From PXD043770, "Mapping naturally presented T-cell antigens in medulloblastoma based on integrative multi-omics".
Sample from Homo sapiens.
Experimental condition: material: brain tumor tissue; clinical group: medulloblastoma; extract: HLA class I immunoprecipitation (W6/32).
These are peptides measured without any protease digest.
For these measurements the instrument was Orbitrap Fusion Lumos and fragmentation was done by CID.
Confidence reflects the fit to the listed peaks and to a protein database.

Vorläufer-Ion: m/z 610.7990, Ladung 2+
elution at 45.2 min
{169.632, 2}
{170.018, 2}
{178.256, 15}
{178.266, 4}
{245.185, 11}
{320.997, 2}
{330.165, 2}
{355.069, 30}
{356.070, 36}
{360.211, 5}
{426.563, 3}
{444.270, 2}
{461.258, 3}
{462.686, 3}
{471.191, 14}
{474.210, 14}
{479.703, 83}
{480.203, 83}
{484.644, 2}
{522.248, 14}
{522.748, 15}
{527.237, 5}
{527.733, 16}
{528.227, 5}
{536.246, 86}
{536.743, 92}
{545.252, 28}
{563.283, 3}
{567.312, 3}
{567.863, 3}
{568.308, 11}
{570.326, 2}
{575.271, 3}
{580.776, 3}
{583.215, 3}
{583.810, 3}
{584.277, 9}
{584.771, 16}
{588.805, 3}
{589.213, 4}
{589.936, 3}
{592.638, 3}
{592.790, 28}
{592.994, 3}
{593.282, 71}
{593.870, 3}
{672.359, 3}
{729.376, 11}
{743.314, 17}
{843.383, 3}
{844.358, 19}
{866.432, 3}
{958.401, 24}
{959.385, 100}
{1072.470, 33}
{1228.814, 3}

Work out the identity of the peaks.
b9-NH3 959.385; b10-H2O 2+ isotope 536.743; b10-H2O 2+ 536.246; b9-H2O 2+ isotope 480.203; b9-H2O 2+ 479.703; b10-NH3 1072.470; b10 2+ 545.252; b9-H2O 958.401; b8-NH3 844.358; b7-NH3 743.314; b4-H2O 474.210; y2 245.185; y7 729.376; y3 360.211; y6 672.359; y8 866.432; y4 461.258; int. TDL 330.165

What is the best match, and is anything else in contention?
#1 QPEHGPNTDLL	0.99

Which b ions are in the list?
b10.

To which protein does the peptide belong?
ADP-ribosylation factor GTPase-activating protein 2 (ARFGAP2, Q8N6H7), residues 188 to 198.

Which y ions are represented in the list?
y2, y3, y4, y6, y7 and y8.

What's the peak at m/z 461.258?
Ion: y4. m/z: 461.258. Corresponds to the last 4 residues (TDLL), charge 1+.